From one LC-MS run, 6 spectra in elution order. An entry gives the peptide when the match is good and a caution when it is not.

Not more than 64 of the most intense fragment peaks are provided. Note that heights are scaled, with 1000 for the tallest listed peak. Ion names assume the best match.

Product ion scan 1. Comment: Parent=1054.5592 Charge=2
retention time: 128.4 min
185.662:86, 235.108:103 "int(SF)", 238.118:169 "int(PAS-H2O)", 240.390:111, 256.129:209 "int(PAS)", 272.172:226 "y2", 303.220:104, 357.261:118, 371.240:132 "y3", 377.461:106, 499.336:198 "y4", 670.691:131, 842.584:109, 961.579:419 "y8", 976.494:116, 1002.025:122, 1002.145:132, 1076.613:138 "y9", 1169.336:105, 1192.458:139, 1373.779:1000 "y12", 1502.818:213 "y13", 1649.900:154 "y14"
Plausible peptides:
  TTPASFEPSIDYTVVKVPR picked at isotope +1 (confidence 0.90)
Chemical formula: C96H151N23O30
Cleavages seen: 8 of 18
Measured neutral mass: 2107.104 Da (M+1 peak)

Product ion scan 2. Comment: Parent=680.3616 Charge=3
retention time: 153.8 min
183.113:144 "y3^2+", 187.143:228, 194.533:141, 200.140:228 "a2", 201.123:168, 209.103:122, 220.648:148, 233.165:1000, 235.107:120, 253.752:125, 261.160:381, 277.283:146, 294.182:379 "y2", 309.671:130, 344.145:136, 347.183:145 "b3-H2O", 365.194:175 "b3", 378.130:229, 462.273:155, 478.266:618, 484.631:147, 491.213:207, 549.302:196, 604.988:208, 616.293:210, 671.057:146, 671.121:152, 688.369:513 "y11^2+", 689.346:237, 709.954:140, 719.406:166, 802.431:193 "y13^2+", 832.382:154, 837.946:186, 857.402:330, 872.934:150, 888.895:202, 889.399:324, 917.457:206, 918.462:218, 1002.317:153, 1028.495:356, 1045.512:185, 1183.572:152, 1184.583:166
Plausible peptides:
  NIHAIDPW[Dioxidation]RIPSELAFK (confidence 0.35)
Measured neutral mass: 2038.063 Da

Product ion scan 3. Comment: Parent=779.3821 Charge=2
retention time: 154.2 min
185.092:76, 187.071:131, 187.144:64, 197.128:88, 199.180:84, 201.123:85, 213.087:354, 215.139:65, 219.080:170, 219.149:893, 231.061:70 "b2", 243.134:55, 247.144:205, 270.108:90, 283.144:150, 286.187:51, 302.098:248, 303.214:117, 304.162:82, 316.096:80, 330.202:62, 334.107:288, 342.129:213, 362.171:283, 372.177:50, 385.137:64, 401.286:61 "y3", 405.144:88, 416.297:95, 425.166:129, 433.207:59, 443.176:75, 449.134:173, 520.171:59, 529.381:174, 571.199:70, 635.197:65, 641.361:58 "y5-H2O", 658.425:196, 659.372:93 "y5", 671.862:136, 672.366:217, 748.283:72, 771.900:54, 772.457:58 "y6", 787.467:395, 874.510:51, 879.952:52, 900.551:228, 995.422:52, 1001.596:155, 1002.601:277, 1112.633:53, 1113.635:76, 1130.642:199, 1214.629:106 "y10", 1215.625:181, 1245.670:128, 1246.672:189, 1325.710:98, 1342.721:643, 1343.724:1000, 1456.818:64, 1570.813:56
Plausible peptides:
  DDLPDETIEEIIR (confidence 0.65)
Measured neutral mass: 1556.750 Da

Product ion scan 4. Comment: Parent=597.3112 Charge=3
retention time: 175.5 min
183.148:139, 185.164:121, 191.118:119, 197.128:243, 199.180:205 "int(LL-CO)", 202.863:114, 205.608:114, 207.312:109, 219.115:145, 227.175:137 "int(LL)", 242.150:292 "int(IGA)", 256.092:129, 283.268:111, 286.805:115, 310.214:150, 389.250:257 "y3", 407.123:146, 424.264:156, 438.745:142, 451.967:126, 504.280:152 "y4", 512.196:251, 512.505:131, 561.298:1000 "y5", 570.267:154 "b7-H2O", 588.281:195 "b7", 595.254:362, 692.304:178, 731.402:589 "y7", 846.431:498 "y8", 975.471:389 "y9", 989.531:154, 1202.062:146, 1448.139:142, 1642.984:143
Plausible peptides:
  SAMGIGALLEDGLGDTIR picked at isotope +1 (confidence 0.90)
Chemical formula: C75H129N21O27S
Cleavages seen: 7 of 17
Measured neutral mass: 1788.912 Da (M+1 peak)

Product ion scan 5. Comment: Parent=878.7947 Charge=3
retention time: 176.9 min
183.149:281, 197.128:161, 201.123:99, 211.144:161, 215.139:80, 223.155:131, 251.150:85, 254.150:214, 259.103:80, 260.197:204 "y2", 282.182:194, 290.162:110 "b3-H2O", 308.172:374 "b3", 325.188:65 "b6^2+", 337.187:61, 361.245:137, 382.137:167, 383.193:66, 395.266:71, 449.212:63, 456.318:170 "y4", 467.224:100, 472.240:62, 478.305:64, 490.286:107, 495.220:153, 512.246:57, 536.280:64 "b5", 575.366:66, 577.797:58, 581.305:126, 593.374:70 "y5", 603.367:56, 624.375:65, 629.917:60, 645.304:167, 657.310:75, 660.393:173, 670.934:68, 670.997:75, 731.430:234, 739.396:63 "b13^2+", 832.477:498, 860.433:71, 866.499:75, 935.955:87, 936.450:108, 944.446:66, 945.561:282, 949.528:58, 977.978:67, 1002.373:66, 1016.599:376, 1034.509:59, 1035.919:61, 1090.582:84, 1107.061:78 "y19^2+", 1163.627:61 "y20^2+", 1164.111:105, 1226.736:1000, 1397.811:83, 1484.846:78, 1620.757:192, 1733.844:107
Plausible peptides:
  AVHIDLDEVDRLTGFMIDHPVIK picked at isotope +1 (confidence 0.90)
Chemical formula: C118H189N31O35S
Cleavages seen: 8 of 22
Measured neutral mass: 2633.362 Da (M+1 peak)

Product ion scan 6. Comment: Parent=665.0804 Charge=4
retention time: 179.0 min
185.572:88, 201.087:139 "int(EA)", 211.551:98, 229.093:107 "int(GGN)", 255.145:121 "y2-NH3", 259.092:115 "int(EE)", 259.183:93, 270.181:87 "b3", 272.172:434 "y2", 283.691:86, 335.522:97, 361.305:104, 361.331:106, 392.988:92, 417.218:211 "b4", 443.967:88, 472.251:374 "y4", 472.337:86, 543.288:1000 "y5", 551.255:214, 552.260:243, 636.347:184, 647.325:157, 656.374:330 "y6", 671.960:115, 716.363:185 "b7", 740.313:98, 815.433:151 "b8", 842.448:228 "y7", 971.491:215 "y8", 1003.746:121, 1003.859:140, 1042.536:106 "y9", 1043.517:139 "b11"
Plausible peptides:
  AVVM[Oxidation]IGEVGGNLEEEAAEWLAAEPR picked at isotope +1 (confidence 0.99)
Chemical formula: C115H182N30O40S
Cleavages seen: 12 of 24
Measured neutral mass: 2656.292 Da (M+1 peak)

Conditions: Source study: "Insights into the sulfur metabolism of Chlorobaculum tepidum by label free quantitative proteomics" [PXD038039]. The sample under study is from Chlorobaculum tepidum TLS. Cleaved with trypsin. Fragmentation mode: HCD.